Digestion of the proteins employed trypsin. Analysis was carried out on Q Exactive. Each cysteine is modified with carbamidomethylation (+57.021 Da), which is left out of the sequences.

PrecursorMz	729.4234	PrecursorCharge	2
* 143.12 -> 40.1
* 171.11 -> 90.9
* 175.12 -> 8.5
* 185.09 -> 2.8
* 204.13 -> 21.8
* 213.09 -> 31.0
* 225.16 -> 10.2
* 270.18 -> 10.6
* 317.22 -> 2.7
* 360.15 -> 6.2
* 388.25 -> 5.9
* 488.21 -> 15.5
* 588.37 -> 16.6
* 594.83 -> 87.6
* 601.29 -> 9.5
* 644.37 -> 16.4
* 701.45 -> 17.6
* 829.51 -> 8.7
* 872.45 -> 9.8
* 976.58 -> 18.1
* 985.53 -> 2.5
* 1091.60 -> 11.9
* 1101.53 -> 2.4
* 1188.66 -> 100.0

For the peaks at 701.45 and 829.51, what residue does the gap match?
The two peaks differ by 128.06; this matches glutamine (Q), residue mass 128.06.

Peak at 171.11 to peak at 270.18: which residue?
The residue mass of valine (V) is 99.07, which matches the gap of 99.07.

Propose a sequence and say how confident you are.
AVVPDFQLSLAIGK, probability 0.99

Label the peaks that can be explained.
a2 (143.12), b2 (171.11), internal PD-CO (185.09), y2 (204.13), internal PD (213.09), b3 (270.18), y3 (317.22), internal PDF (360.15), y4 (388.25), internal PDFQ (488.21), y6 (588.37), y11++ (594.83), internal PDFQL (601.29), y12++ (644.37), y7 (701.45), y8 (829.51), y9 (976.58), y10 (1091.60), y11 (1188.66)

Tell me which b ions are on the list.
b2 and b3.